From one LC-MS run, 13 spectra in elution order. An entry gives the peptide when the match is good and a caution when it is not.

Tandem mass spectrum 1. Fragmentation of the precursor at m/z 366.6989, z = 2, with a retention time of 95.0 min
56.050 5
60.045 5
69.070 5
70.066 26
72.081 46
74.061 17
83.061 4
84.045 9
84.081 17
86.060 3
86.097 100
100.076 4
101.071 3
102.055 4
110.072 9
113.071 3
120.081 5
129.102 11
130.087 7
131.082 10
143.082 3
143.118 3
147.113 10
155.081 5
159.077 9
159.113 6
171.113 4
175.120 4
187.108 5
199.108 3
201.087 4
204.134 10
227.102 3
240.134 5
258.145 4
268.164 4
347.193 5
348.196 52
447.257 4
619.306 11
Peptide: IGDSGVGK, tentative, 40%; alternatively LGDSGVGK, tentative, 40%
I/L variants: identical fragment masses.
Explained peaks, assuming the first:
56.050 5 ?
60.045 5 immonium S
69.070 5 ?
70.066 26 ?
72.081 46 immonium V
74.061 17 ?
83.061 4 ?
84.045 9 ?
84.081 17 immonium K-NH3
86.060 3 ?
86.097 100 immonium L/I
100.076 4 ?
101.071 3 ?
102.055 4 ?
110.072 9 ?
113.071 3 ?
120.081 5 ?
129.102 11 y1-H2O
130.087 7 y1-NH3
131.082 10 ?
143.082 3 ?
143.118 3 a2
147.113 10 y1
155.081 5 ?
159.077 9 ?
159.113 6 ?
171.113 4 b2
175.120 4 ?
187.108 5 y2-NH3
199.108 3 ?
201.087 4 ?
204.134 10 y2
227.102 3 ?
240.134 5 ?
258.145 4 a3
268.164 4 ?
347.193 5 ?
348.196 52 ?
447.257 4 y5
619.306 11 y7

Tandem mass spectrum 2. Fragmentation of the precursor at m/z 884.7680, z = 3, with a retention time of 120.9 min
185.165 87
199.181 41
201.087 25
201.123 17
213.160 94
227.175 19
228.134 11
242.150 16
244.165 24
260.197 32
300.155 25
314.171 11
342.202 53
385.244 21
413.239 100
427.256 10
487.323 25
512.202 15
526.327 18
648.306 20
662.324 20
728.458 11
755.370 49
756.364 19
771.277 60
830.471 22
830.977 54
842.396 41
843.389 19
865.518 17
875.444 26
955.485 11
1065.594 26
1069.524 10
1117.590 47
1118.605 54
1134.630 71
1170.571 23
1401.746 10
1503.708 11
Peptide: FNGGGHINHTIFWTNLSPNGGGEPK with an M+1 precursor, fair, 80%; alternatively FN[Deamidated]GGGHINHTIFWTNLSPNGGGEPK, speculative, 5%
A deamidated peptide is hard to tell from a heavier isotope of the unmodified one.
Explained peaks, assuming the first:
185.165 87 ?
199.181 41 ?
201.087 25 ?
201.123 17 ?
213.160 94 ?
227.175 19 ?
228.134 11 ?
242.150 16 ?
244.165 24 y2
260.197 32 ?
300.155 25 ?
314.171 11 ?
342.202 53 ?
385.244 21 ?
413.239 100 ?
427.256 10 ?
487.323 25 ?
512.202 15 ?
526.327 18 ?
648.306 20 b12^2
662.324 20 ?
728.458 11 ?
755.370 49 y8
756.364 19 ?
771.277 60 ?
830.471 22 ?
830.977 54 ?
842.396 41 y9
843.389 19 ?
865.518 17 ?
875.444 26 ?
955.485 11 y10
1065.594 26 ?
1069.524 10 y11
1117.590 47 ?
1118.605 54 ?
1134.630 71 ?
1170.571 23 y12
1401.746 10 ?
1503.708 11 y14

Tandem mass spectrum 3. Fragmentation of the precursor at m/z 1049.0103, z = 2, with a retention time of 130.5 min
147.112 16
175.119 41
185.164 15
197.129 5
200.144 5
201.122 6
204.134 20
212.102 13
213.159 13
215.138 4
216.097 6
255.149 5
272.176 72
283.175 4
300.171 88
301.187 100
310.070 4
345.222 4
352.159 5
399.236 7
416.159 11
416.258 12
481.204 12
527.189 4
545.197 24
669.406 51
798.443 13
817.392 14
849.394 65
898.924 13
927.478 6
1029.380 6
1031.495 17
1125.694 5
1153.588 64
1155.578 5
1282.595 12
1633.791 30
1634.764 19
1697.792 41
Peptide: WIVPGGGM[Oxidation]EPEEEPGVAAVR with an M+1 precursor, fair, 70%; alternatively WIVP[Oxidation]GGGMEPEEEPGVAAVR with an M+1 precursor, speculative, 15%
Positional isomers that this scan does not fully resolve.
Source protein: diphosphoinositol-polyphosphate diphosphatase (NUDT3, A0A674HHC5) | Taxon: Taeniopygia guttata
Explained peaks, assuming the first:
147.112 16 ?
175.119 41 y1
185.164 15 internal IV-CO
197.129 5 internal VP
200.144 5 ?
201.122 6 ?
204.134 20 ?
212.102 13 internal PGG
213.159 13 internal IV
215.138 4 ?
216.097 6 ?
255.149 5 ?
272.176 72 a2
283.175 4 ?
300.171 88 b2
301.187 100 ?
310.070 4 ?
345.222 4 y3
352.159 5 ?
399.236 7 b3
416.159 11 internal PGGGM[Oxidation]
416.258 12 y4
481.204 12 ?
527.189 4 ?
545.197 24 internal PGGGM[Oxidation]E
669.406 51 y7
798.443 13 y8
817.392 14 y17-CH4SO^2
849.394 65 y17^2
898.924 13 y18^2
927.478 6 y9
1029.380 6 ?
1031.495 17 ?
1125.694 5 ?
1153.588 64 y11
1155.578 5 ?
1282.595 12 ?
1633.791 30 ?
1634.764 19 ?
1697.792 41 y17

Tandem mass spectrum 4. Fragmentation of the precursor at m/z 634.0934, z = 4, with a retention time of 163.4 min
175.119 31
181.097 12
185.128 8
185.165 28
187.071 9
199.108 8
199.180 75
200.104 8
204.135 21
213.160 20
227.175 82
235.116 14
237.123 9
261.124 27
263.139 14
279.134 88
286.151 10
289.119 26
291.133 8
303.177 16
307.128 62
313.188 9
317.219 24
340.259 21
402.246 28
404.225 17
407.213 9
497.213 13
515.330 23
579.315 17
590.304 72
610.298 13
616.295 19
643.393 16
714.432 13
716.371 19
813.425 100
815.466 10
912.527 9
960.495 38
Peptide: LAQQYYLVYHEPIPTAQLVQR with an M+3 precursor, firm, 98%
Mods: none | Chemical formula: C118H180N30O32 | Theoretical neutral mass: 2529.3380 Da | Matched intensity: 17% | Backbone bonds with an ion: 10 of 20 | Source protein: Proteasome 20S subunit alpha 2 (PSMA2, H0YUB6) | Taxon: Taeniopygia guttata
Explained peaks:
175.119 31 y1
181.097 12 ?
185.128 8 b2
185.165 28 ?
187.071 9 ?
199.108 8 ?
199.180 75 ?
200.104 8 ?
204.135 21 ?
213.160 20 ?
227.175 82 ?
235.116 14 ?
237.123 9 ?
261.124 27 ?
263.139 14 ?
279.134 88 ?
286.151 10 y2-NH3
289.119 26 ?
291.133 8 ?
303.177 16 y2
307.128 62 ?
313.188 9 b3
317.219 24 ?
340.259 21 ?
402.246 28 y3
404.225 17 ?
407.213 9 ?
497.213 13 ?
515.330 23 y4
579.315 17 ?
590.304 72 ?
610.298 13 ?
616.295 19 ?
643.393 16 y5
714.432 13 y6
716.371 19 ?
813.425 100 ?
815.466 10 y7
912.527 9 y8
960.495 38 ?

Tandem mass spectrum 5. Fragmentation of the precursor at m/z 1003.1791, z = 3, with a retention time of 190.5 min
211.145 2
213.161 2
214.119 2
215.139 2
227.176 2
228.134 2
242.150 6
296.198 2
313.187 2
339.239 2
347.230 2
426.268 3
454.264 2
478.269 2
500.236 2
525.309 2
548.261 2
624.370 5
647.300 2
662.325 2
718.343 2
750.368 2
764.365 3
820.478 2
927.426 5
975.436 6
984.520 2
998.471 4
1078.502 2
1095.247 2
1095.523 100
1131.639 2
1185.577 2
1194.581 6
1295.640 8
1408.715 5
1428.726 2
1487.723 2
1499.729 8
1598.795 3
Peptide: GLAEEFAEQPIKDAVITVPAYFNQAER with an M+1 precursor, firm, 99%
Mods: none | Chemical formula: C136H208N34O43 | Theoretical neutral mass: 3005.5135 Da | Matched intensity: 85% | Backbone bonds with an ion: 14 of 26 | Source protein: Hypoxia up-regulated protein 1 (HYOU1, H0YP50) | Taxon: Taeniopygia guttata
Explained peaks:
211.145 2 internal PI
213.161 2 internal VI
214.119 2 ?
215.139 2 internal IT
227.176 2 ?
228.134 2 ?
242.150 6 b3
296.198 2 ?
313.187 2 ?
339.239 2 internal PIK
347.230 2 ?
426.268 3 ?
454.264 2 internal PIKD
478.269 2 ?
500.236 2 b5
525.309 2 ?
548.261 2 y9^2
624.370 5 internal PIKDAV
647.300 2 b6
662.325 2 ?
718.343 2 b7
750.368 2 b14^2
764.365 3 y6
820.478 2 ?
927.426 5 y7
975.436 6 b9
984.520 2 ?
998.471 4 y8
1078.502 2 y9-NH3
1095.247 2 ?
1095.523 100 y9
1131.639 2 ?
1185.577 2 b11
1194.581 6 y10
1295.640 8 y11
1408.715 5 y12
1428.726 2 ?
1487.723 2 ?
1499.729 8 b14
1598.795 3 b15

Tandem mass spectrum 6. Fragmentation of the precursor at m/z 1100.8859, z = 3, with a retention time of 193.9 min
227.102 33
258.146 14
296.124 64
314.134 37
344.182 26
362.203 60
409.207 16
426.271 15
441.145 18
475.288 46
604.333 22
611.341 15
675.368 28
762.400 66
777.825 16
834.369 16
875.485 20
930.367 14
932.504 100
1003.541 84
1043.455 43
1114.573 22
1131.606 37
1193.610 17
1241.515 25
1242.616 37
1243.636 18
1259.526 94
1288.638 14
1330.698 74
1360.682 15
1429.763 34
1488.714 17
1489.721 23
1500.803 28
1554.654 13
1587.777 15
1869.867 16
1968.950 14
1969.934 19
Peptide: FWSQHEDISQ[Deamidated]PESILAVAQQAGLSAELSQK with an M+2 precursor, good, 90%
Mods: deamidation on Q10 | Chemical formula: C145H224N38O50 | Theoretical neutral mass: 3297.6154 Da | Matched intensity: 80% | Backbone bonds with an ion: 15 of 29 | Source protein: Glutathione S-transferase kappa 1 (GSTK1, H0ZSK4) | Taxon: Taeniopygia guttata
Explained peaks:
227.102 33 internal Q[Deamidated]P
258.146 14 y2-NH3
296.124 64 internal SQ[Deamidated]P-H2O
314.134 37 internal SQ[Deamidated]P
344.182 26 ?
362.203 60 y3
409.207 16 ?
426.271 15 ?
441.145 18 ?
475.288 46 y4
604.333 22 y5
611.341 15 internal PESILA
675.368 28 y6
762.400 66 y7
777.825 16 b13-H2O^2
834.369 16 b14-H2O^2
875.485 20 y8
930.367 14 b7
932.504 100 y9
1003.541 84 y10
1043.455 43 b8
1114.573 22 y11-NH3
1131.606 37 y11
1193.610 17 ?
1241.515 25 b10-H2O
1242.616 37 ?
1243.636 18 ?
1259.526 94 b10
1288.638 14 ?
1330.698 74 y13
1360.682 15 ?
1429.763 34 y14
1488.714 17 ?
1489.721 23 ?
1500.803 28 y15
1554.654 13 b13-H2O
1587.777 15 ?
1869.867 16 b16
1968.950 14 b17
1969.934 19 ?

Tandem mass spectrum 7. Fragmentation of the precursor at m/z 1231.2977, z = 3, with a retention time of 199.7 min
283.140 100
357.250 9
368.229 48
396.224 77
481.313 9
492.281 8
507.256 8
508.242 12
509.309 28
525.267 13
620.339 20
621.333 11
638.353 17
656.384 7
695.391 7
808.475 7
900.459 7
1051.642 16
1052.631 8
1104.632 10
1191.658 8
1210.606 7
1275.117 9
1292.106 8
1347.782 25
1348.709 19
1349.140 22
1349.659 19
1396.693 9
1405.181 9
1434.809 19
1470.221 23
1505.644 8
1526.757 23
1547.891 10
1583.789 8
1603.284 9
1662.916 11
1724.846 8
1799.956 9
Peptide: EIPANIIFEDEQC[Carbamidomethyl]LAFHDISPQAPTHFLVIPK with an M+2 precursor, good, 90%
Mods: carbamidomethylation on C13 | Chemical formula: C170H257N41O49S | Theoretical neutral mass: 3688.8600 Da | Matched intensity: 65% | Backbone bonds with an ion: 11 of 31
Explained peaks:
283.140 100 internal PAN
357.250 9 y3
368.229 48 ?
396.224 77 internal IPAN
481.313 9 ?
492.281 8 ?
507.256 8 b5-H2O
508.242 12 b5-NH3
509.309 28 internal PANII
525.267 13 b5
620.339 20 b6-H2O
621.333 11 b6-NH3
638.353 17 b6
656.384 7 ?
695.391 7 internal PTHFLV
808.475 7 ?
900.459 7 ?
1051.642 16 y9
1052.631 8 ?
1104.632 10 ?
1191.658 8 ?
1210.606 7 ?
1275.117 9 ?
1292.106 8 ?
1347.782 25 y12
1348.709 19 ?
1349.140 22 ?
1349.659 19 ?
1396.693 9 y24^2
1405.181 9 ?
1434.809 19 y13
1470.221 23 y25^2
1505.644 8 ?
1526.757 23 y26^2
1547.891 10 y14
1583.789 8 ?
1603.284 9 ?
1662.916 11 y15
1724.846 8 ?
1799.956 9 y16

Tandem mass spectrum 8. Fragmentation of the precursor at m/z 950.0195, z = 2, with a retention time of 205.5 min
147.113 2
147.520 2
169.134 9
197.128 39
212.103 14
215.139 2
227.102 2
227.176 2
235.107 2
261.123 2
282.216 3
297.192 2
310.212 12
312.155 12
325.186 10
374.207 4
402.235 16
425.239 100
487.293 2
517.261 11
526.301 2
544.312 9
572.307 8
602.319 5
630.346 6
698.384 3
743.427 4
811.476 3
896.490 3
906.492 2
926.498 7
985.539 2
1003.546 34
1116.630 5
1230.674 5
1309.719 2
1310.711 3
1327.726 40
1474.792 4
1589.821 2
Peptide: [Delta:H(2)C(2)]-LGLDFPNLPYLIDGPTK, good, 90%
Mods: an acetaldehyde adduct on the N-terminus | Theoretical neutral mass: 1898.0190 Da | Matched intensity: 91% | Backbone bonds with an ion: 13 of 16 | Source protein: Glutathione S-transferase (LOC115490595, A0A674HNZ9) | Taxon: Taeniopygia guttata
Explained peaks:
147.113 2 y1
147.520 2 ?
169.134 9 a2
197.128 39 b2
212.103 14 internal PN
215.139 2 ?
227.102 2 ?
227.176 2 internal LI
235.107 2 ?
261.123 2 internal PY
282.216 3 a3
297.192 2 ?
310.212 12 b3
312.155 12 ?
325.186 10 internal PNL
374.207 4 internal LPY
402.235 16 y4
425.239 100 b4
487.293 2 internal LPYL
517.261 11 y5
526.301 2 ?
544.312 9 a5
572.307 8 b5
602.319 5 internal PYLID
630.346 6 y6
698.384 3 internal PNLPYL
743.427 4 y7
811.476 3 ?
896.490 3 b8
906.492 2 y8
926.498 7 ?
985.539 2 y9-H2O
1003.546 34 y9
1116.630 5 y10
1230.674 5 y11
1309.719 2 y12-H2O
1310.711 3 y12-H2O iso1
1327.726 40 y12
1474.792 4 y13
1589.821 2 y14

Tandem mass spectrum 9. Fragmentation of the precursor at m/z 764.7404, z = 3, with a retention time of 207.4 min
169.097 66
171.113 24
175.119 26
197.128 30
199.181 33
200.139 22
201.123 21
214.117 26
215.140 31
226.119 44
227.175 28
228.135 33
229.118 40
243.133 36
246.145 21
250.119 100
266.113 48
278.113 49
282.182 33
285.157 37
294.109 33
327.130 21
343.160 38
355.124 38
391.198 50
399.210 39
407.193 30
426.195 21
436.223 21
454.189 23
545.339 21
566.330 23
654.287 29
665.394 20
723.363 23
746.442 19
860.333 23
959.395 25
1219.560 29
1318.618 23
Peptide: EENVGIHQVLDQTLLELNNL with an M+1 precursor, tentative, 55%
Explained peaks:
169.097 66 ?
171.113 24 ?
175.119 26 ?
197.128 30 ?
199.181 33 ?
200.139 22 ?
201.123 21 ?
214.117 26 ?
215.140 31 ?
226.119 44 ?
227.175 28 ?
228.135 33 y2-H2O
229.118 40 y2-NH3
243.133 36 ?
246.145 21 y2
250.119 100 ?
266.113 48 ?
278.113 49 ?
282.182 33 ?
285.157 37 ?
294.109 33 ?
327.130 21 ?
343.160 38 y3-NH3
355.124 38 b3-H2O
391.198 50 ?
399.210 39 ?
407.193 30 ?
426.195 21 ?
436.223 21 ?
454.189 23 b4-H2O
545.339 21 ?
566.330 23 ?
654.287 29 ?
665.394 20 ?
723.363 23 b13-H2O^2
746.442 19 ?
860.333 23 ?
959.395 25 ?
1219.560 29 ?
1318.618 23 ?

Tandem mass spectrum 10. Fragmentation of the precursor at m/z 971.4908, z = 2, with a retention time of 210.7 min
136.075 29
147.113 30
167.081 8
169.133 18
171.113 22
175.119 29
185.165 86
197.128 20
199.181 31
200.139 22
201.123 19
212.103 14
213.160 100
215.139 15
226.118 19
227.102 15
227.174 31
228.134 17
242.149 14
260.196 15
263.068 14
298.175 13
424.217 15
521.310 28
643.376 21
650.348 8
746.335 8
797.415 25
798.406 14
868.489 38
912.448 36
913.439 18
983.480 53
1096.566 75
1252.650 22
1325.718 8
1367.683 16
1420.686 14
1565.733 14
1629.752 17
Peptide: VLVDM[Oxidation]DGVLADFEGGFLK with an M+1 precursor, firm, 99%
Mods: oxidation on M5 | Chemical formula: C88H137N19O28S | Theoretical neutral mass: 1939.9601 Da | Matched intensity: 54% | Backbone bonds with an ion: 13 of 17 | Source protein: 5',3'-nucleotidase, mitochondrial (NT5M, A0A674HBA5) | Taxon: Taeniopygia guttata
Explained peaks:
136.075 29 ?
147.113 30 y1
167.081 8 ?
169.133 18 ?
171.113 22 ?
175.119 29 ?
185.165 86 a2
197.128 20 ?
199.181 31 ?
200.139 22 ?
201.123 19 ?
212.103 14 ?
213.160 100 b2
215.139 15 ?
226.118 19 ?
227.102 15 ?
227.174 31 ?
228.134 17 ?
242.149 14 ?
260.196 15 y2
263.068 14 internal DM[Oxidation]
298.175 13 ?
424.217 15 ?
521.310 28 y5
643.376 21 ?
650.348 8 y6
746.335 8 b7
797.415 25 y7
798.406 14 ?
868.489 38 ?
912.448 36 y8
913.439 18 ?
983.480 53 y9
1096.566 75 y10
1252.650 22 y12
1325.718 8 ?
1367.683 16 y13
1420.686 14 b13
1565.733 14 ?
1629.752 17 y15

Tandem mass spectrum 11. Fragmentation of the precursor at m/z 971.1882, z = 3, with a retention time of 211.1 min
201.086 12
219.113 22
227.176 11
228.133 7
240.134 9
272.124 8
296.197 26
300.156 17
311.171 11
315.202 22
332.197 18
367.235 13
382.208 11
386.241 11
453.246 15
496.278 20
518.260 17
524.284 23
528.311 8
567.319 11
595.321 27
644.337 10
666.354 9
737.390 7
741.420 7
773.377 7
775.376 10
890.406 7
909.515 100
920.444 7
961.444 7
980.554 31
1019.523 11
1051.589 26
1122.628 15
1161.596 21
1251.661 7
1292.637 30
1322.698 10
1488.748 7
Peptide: AFLADPSAFVAAMPVVAEAAAPAAAAAAAPAK with an M+2 precursor, firm, 99%
Mods: none | Chemical formula: C133H209N33O38S | Theoretical neutral mass: 2908.5157 Da | Matched intensity: 80% | Backbone bonds with an ion: 19 of 31 | Source protein: 60S acidic ribosomal protein P0 (RPLP0, H0ZGQ3) | Taxon: Taeniopygia guttata
Explained peaks:
201.086 12 internal AE
219.113 22 b2
227.176 11 ?
228.133 7 ?
240.134 9 internal AAP
272.124 8 internal AEA
296.197 26 internal PVV
300.156 17 internal LAD
311.171 11 internal AAAP
315.202 22 y3
332.197 18 b3
367.235 13 internal PVVA
382.208 11 internal PAAAA
386.241 11 y4
453.246 15 internal PAAAAA
496.278 20 internal PVVAE
518.260 17 b5
524.284 23 ?
528.311 8 y6
567.319 11 ?
595.321 27 ?
644.337 10 ?
666.354 9 ?
737.390 7 ?
741.420 7 y9
773.377 7 b8
775.376 10 ?
890.406 7 ?
909.515 100 y11
920.444 7 b9
961.444 7 ?
980.554 31 y12
1019.523 11 b10
1051.589 26 y13
1122.628 15 y14
1161.596 21 b12
1251.661 7 y15
1292.637 30 b13
1322.698 10 y16
1488.748 7 b15

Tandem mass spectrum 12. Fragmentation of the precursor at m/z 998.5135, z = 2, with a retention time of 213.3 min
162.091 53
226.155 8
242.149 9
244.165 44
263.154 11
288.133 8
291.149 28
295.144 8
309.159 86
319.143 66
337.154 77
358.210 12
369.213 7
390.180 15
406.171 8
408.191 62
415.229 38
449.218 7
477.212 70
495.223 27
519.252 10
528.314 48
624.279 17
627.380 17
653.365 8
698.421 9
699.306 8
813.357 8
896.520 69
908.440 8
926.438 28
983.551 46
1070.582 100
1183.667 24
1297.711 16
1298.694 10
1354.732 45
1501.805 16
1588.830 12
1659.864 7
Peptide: [Acetyl]-FFASFGNLSSPTAVLGNPK, fair, 65%
Explained peaks:
162.091 53 a1
226.155 8 y2-H2O
242.149 9 ?
244.165 44 y2
263.154 11 ?
288.133 8 ?
291.149 28 ?
295.144 8 ?
309.159 86 a2
319.143 66 b2-H2O
337.154 77 b2
358.210 12 y3
369.213 7 internal PTAV
390.180 15 b3-H2O
406.171 8 internal SFGN
408.191 62 b3
415.229 38 y4
449.218 7 ?
477.212 70 b4-H2O
495.223 27 b4
519.252 10 ?
528.314 48 y5
624.279 17 b5-H2O
627.380 17 y6
653.365 8 ?
698.421 9 y7
699.306 8 b6
813.357 8 b7
896.520 69 y9
908.440 8 ?
926.438 28 b8
983.551 46 y10
1070.582 100 y11
1183.667 24 y12
1297.711 16 y13
1298.694 10 ?
1354.732 45 y14
1501.805 16 y15
1588.830 12 y16
1659.864 7 y17

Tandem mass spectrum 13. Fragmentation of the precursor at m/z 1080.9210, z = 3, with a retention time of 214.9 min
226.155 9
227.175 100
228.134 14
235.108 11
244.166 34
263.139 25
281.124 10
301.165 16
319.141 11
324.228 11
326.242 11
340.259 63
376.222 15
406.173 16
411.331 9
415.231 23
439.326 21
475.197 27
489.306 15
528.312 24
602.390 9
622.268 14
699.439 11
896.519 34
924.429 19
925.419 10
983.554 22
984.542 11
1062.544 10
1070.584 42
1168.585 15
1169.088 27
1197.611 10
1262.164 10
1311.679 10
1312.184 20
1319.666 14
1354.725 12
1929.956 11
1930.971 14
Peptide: LLIVYPWTQRFFASFGNLSSPTALLGNPK with an M+3 precursor, fair, 65%; alternatively LLIVYPWTQRFFASFGN[Deamidated]LSSPTALLGNPK with an M+2 precursor, speculative, 20%
A deamidated peptide is hard to tell from a heavier isotope of the unmodified one.
Source protein: Hemoglobin subunit beta (B5G112) | Taxon: Taeniopygia guttata
Explained peaks, assuming the first:
226.155 9 y2-H2O
227.175 100 b2
228.134 14 ?
235.108 11 ?
244.166 34 y2
263.139 25 ?
281.124 10 ?
301.165 16 ?
319.141 11 internal FGN
324.228 11 ?
326.242 11 internal LIV
340.259 63 b3
376.222 15 internal IVY
406.173 16 internal SFGN
411.331 9 a4
415.231 23 y4
439.326 21 b4
475.197 27 ?
489.306 15 internal LIVY
528.312 24 y5
602.390 9 b5
622.268 14 ?
699.439 11 b6
896.519 34 ?
924.429 19 ?
925.419 10 ?
983.554 22 ?
984.542 11 ?
1062.544 10 ?
1070.584 42 ?
1168.585 15 y22-NH3^2
1169.088 27 y22-NH3^2 iso1
1197.611 10 ?
1262.164 10 ?
1311.679 10 ?
1312.184 20 ?
1319.666 14 ?
1354.725 12 ?
1929.956 11 ?
1930.971 14 ?

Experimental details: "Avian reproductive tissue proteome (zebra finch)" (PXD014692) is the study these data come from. The analysed material came from Taeniopygia guttata. The study characterises the germline-restricted chromosome (GRC) of the zebra finch and tests whether GRC-linked gene paralogs are translated. Testes from seven males and ovaries from two females were analysed by gel-fractionated shotgun proteomics, searching for peptides specific to GRC-linked versus autosomal paralogs. Recorded for this sample: run type: fraction series; extract: RIPA buffer protein extract, SDS-PAGE in-gel tryptic digest. Protease used: trypsin. MS2 spectra: HCD, acquired on Q Exactive.